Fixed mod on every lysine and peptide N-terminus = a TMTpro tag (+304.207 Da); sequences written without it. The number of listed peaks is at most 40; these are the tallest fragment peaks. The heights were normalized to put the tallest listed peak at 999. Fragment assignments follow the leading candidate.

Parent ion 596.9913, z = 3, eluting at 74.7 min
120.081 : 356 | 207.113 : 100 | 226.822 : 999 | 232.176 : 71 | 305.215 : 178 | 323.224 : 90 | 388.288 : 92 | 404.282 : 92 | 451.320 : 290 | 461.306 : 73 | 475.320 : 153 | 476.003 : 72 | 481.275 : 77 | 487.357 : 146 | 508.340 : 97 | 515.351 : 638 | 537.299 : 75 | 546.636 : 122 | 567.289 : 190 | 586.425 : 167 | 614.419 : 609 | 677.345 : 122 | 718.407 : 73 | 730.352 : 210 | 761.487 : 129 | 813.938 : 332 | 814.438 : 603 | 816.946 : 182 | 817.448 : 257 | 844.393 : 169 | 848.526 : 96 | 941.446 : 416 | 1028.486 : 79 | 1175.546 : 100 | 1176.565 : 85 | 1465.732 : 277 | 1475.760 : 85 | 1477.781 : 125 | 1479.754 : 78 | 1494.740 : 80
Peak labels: 567.289 y4; 730.352 y5 +Y; 844.393 y6 +N; 941.446 y7 +P; 1028.486 y8 +S; 1175.546 y9 +F; 515.351 b2 +PL; 614.419 b3 +V; 761.487 b4 +F; 848.526 b5 +S; 487.357 a2; 586.425 a3; 120.081 F immonium; 305.215 intact tag
Putative peptide: PLVFSPNYYQTR
Confidence: 99%
Modified residues: only the fixed ones
Molecular formula: C78[13C]7H126N18[15N]2O22
Calculated monoisotopic mass: 1787.9531 Da
Explained intensity: 43%
Bonds covered: 7 of 11
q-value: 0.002
Precursor neutral mass: 1787.952 Da

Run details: The sample was digested using trypsin. Instrument for these spectra: Orbitrap Fusion Lumos.